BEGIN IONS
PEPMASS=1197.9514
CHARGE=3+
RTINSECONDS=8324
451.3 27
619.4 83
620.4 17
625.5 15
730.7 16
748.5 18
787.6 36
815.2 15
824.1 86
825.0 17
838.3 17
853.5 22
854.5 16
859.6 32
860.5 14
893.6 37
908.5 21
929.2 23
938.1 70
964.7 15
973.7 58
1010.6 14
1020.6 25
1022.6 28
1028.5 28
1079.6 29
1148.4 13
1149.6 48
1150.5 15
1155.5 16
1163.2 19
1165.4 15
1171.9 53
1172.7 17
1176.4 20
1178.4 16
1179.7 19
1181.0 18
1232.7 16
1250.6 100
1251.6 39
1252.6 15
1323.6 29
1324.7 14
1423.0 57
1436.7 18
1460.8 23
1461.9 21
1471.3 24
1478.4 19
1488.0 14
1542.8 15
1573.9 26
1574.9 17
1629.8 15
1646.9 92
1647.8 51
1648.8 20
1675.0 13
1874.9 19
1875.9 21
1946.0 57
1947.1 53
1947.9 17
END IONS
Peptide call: [Acetyl]-SDK[TMTpro]DDIETPLLTEAAPILEDGNC[Carbamidomethyl]EPAK[TMTpro]
How sure: 0.99
Modified residues: acetylation on the N-terminus, a TMTpro tag on K3, carbamidomethylation on C23 and a TMTpro tag on K27 | Precursor error: +4.6 ppm | Bond coverage: 15 of 26 | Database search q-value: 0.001 | From protein: Protein FAM114A2 (FAM114A2, Q9NRY5) | Protein positions: 2-28 | Organism: Homo sapiens | Neutral mass: 3590.832 Da | Residues whose order the peaks leave open: S1-I6, P9-L10, T12-A14, P16-I17, E19-D20, P25-A26
Ions assigned: 451.3 (y1+), 619.4 (y3+), 748.5 (y4+), 908.5 (y5+), 1022.6 (y6+), 1079.6 (y7+), 1323.6 (y9+), 1436.7 (y10+), 1646.9 (y12+), 824.1 (y12++), 859.6 (y13++), 1171.9 (y19++), 1020.6 (b6+), 1149.6 (b7+), 1250.6 (b8+), 1460.8 (b10+), 1573.9 (b11+), 787.6 (b11++), 1874.9 (b14+), 938.1 (b14++), 1946.0 (b15+), 973.7 (b15++), 1423.0 (b23++), 1629.8 (y12-NH3+), 1232.7 (b8-H2O+), 893.6 (b13-H2O++), 929.2 (b14-H2O++), 964.7 (b15-H2O++), 1478.4 (b24-H2O++), 620.4 (y3+ isotope), 1150.5 (b7+ isotope), 1251.6 (b8+ isotope), 1324.7 (y9+ isotope), 1461.9 (b10+ isotope), 1574.9 (b11+ isotope), 1647.8 (y12+ isotope), 1875.9 (b14+ isotope), 1947.1 (b15+ isotope)

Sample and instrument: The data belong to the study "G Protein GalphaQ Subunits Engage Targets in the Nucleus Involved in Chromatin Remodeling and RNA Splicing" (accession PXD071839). Taxonomy: Homo sapiens. Biotin labeling (500 µM, 1 h), streptavidin pulldown, on-bead trypsin digestion, TMT10plex labeling, high-pH reversed-phase fractionation into 8 fractions; nano-LC C18 on Orbitrap Fusion with multinotch SPS-MS3; Proteome Discoverer 2.4. Sample details: strain: HEK293A; material: cells; extract: streptavidin pulldown of biotinylated proteins; multiplexed conditions: Galphaq(Q209L)-TurboID, Galphaq(wild type)-TurboID, TurboID-CaaX control. Digestion protease: trypsin. Which instrument and fragmentation? Orbitrap Fusion and CID. Fragments were measured at unit resolution, so match them within 0.5 m/z.